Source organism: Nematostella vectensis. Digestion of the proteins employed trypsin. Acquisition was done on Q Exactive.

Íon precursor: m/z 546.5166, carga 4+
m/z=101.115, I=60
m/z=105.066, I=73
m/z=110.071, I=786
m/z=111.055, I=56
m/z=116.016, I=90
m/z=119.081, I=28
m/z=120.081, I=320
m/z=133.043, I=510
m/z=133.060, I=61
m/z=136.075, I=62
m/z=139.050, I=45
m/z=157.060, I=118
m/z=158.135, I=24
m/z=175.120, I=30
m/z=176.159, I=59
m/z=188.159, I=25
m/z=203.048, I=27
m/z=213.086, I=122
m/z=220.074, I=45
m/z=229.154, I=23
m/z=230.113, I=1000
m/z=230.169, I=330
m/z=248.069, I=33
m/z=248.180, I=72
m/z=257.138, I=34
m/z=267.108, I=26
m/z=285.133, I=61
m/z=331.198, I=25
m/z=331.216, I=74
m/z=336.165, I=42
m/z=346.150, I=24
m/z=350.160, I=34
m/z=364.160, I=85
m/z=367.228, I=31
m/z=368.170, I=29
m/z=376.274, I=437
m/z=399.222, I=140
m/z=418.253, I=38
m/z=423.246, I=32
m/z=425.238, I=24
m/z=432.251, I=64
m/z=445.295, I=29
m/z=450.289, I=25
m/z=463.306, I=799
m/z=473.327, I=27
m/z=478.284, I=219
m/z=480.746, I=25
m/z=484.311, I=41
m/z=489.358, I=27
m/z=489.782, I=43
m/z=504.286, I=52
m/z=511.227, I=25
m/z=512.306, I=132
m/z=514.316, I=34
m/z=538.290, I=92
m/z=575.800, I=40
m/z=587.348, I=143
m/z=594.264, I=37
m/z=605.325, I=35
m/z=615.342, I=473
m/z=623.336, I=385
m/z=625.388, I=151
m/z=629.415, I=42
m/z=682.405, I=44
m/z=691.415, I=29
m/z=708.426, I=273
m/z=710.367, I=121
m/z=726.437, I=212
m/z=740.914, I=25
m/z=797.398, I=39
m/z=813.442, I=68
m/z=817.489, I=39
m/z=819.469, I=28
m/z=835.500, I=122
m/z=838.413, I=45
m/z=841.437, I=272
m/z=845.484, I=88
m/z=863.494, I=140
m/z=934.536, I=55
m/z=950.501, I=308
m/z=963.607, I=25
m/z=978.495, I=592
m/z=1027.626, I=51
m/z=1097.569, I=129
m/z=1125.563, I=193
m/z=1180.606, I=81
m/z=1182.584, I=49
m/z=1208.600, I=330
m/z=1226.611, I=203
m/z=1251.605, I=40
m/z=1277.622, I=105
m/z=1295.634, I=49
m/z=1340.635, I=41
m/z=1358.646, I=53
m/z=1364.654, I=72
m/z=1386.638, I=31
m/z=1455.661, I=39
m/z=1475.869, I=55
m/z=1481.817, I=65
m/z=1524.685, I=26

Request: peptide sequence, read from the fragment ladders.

A precursor at m/z 546.5166 with charge 4+ means a neutral mass of 2182.037 Da.

y fragments, read from the C-terminus, starting with one water and one proton (19.018):
y1 376.274: +357.256 = K(+229.16)
y2 463.306: +87.032 = S
y3 623.336: +160.030 = C(+57.02)
y4 710.367: +87.031 = S
y5 797.398: +87.031 = S
Delta (MH+ - last y): 1385.65 = residues not identified by this step

b series read N-terminus first; origin at a proton (1.007):
b1 331.216: +330.209 = T with the terminal +229.16
b2 478.284: +147.068 = F
b3 615.342: +137.058 = H
b5 841.437: +226.095 = perhaps E + P (order unknown)
b6 978.495: +137.058 = H
b7 1125.563: +147.068 = F
b8 1226.611: +101.048 = T
b9 1386.638: +160.027 = C(+57.02)

Reading, N- to C-terminus: [TMT6plex]-TFH<gap 226.095>HFTC[Carbamidomethyl]SSC[Carbamidomethyl]SK[TMT6plex] (unresolved stretches are given as masses).

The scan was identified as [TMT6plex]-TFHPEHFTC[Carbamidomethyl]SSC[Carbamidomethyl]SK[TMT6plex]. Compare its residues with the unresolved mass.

The gap of 226.095 is PE, calculated 226.095.
The whole peptide comes to 2182.034 Da, against 2182.037 measured.

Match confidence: 99%
Annotation:
  110.071 immonium H
  120.081 immonium F
  133.043 immonium C(cam)
  220.074 int. C[Carbamidomethyl]S-CO
  230.169 tag ion
  248.069 int. C[Carbamidomethyl]S
  257.138 int. FH-CO
  267.108 int. EH
  285.133 int. FH
  331.216 b1
  346.150 int. HPE-H2O
  364.160 int. HPE
  376.274 y1
  445.295 y2-H2O
  450.289 a2
  463.306 y2
  478.284 b2
  480.746 b6-H2O 2+
  511.227 int. FHPE
  587.348 a3
  594.264 y8-H2O 2+
  605.325 y3-H2O
  615.342 b3
  623.336 y3
  710.367 y4
  797.398 y5
  813.442 a5
  841.437 b5
  950.501 a6
  978.495 b6
  1097.569 a7
  1125.563 b7
  1208.600 b8-H2O
  1226.611 b8
  1358.646 a9
  1386.638 b9
  1455.661 b10-H2O